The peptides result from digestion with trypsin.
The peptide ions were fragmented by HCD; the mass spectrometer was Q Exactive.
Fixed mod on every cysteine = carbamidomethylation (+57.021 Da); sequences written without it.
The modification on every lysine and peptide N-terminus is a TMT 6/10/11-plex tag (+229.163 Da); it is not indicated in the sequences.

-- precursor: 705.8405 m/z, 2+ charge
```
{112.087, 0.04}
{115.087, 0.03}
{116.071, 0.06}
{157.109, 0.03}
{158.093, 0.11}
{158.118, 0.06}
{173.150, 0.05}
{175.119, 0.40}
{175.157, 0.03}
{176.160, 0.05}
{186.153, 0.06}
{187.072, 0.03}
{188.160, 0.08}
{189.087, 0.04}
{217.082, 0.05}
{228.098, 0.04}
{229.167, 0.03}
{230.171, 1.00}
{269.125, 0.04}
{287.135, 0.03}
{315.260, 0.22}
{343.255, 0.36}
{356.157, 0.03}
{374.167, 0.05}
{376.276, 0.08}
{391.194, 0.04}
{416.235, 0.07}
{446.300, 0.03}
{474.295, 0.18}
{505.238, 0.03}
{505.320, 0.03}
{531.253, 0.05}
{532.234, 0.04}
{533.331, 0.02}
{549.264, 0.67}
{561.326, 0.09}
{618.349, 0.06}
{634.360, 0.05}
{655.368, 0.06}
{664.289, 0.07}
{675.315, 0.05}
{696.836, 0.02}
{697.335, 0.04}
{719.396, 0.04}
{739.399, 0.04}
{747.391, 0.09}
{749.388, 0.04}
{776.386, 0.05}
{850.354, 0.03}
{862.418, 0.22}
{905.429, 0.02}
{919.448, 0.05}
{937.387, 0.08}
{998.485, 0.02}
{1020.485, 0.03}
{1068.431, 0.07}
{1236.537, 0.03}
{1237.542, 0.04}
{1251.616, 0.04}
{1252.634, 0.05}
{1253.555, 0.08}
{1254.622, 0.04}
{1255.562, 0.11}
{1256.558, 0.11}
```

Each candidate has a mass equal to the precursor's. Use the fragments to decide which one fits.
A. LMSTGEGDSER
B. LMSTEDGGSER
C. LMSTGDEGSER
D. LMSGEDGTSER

The answer is D. Looking at matched b and y ions, we get 11 for A, 11 for B, 11 for C and 15 for D.

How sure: 99%
Fragment matches: 175.119 [y1], 391.194 [y3], 549.264 [y5], 664.289 [y6], 850.354 [y8], 937.387 [y9], 1068.431 [y10], 343.255 [b1], 474.295 [b2], 561.326 [b3], 618.349 [b4], 747.391 [b5], 862.418 [b6], 919.448 [b7], 1020.485 [b8], 157.109 [y1-18], 158.093 [y1-17], 287.135 [y2-17], 374.167 [y3-17], 531.253 [y5-18], 532.234 [y5-17], 315.260 [a1], 446.300 [a2], 533.331 [a3], 719.396 [a5], 696.836 [prec-18(2+)], 187.072 [GE internal], 189.087 [TS internal], 217.082 [SE internal], 112.087 [imm R-17], 230.171 [tag ion], 697.335 [prec-18(2+) M+1]